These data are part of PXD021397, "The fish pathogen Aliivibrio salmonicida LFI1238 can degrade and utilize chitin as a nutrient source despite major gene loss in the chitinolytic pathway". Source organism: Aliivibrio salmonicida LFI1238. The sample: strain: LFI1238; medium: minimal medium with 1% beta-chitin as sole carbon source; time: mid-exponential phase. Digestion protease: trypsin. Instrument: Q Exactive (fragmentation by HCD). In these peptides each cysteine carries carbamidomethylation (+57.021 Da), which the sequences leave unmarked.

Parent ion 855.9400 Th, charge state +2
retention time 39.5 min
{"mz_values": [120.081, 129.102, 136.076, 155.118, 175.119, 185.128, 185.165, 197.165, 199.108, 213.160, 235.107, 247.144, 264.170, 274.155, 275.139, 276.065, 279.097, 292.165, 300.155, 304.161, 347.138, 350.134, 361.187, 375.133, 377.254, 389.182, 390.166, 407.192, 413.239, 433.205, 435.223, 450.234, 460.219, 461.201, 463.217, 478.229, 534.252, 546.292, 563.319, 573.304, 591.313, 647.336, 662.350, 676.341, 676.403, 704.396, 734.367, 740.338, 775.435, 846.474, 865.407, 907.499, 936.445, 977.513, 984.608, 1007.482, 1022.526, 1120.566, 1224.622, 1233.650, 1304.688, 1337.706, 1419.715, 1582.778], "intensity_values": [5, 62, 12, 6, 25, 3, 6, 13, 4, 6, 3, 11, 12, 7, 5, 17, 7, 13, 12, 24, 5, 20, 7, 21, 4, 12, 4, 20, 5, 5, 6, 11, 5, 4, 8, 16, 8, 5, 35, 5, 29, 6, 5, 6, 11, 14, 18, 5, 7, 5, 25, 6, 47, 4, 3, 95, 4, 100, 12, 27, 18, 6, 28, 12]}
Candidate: KYDAIIAAMSITEER [0.99]
Molecular formula: C74H123N19O25S
Theoretical neutral mass: 1709.8658 Da
Error: -0.2 ppm
Share of listed intensity explained: 76%
Bonds covered: 14 of 14
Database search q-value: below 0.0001
Source protein: Arginine/ornithine periplasmic binding protein-dependent transporter (aotJ, B6EH61)
Protein's organism: Aliivibrio salmonicida
Observed mass: 1709.865 Da
Order not shown by the fragments: none
Identified fragments: 136.076 Y immonium | 175.119 y1 | 185.128 int. AI | 264.170 a2 | 274.155 b2-H2O | 275.139 b2-NH3 | 279.097 int. YD | 292.165 b2 | 300.155 int. DAI | 304.161 y2 | 350.134 int. YDA | 389.182 b3-H2O | 390.166 b3-NH3 | 407.192 b3 | 413.239 int. DAII | 433.205 y3 | 450.234 a4 | 460.219 b4-H2O | 461.201 b4-NH3 | 463.217 int. YDAI | 478.229 b4 | 534.252 y4 | 563.319 a5 | 573.304 b5-H2O | 591.313 b5 | 647.336 y5 | 676.403 a6 | 704.396 b6 | 734.367 y6 | 775.435 b7 | 846.474 b8 | 865.407 y7 | 936.445 y8 | 977.513 b9 | 1007.482 y9 | 1120.566 y10 | 1233.650 y11 | 1304.688 y12 | 1419.715 y13 | 1582.778 y14
Probably mixed in: CDVLTTDQSGLYALR (2+), giving 276.065 b2 | 375.133 b3 | 907.499 y8 | 1022.526 y9 | 1224.622 y11 | 1337.706 y12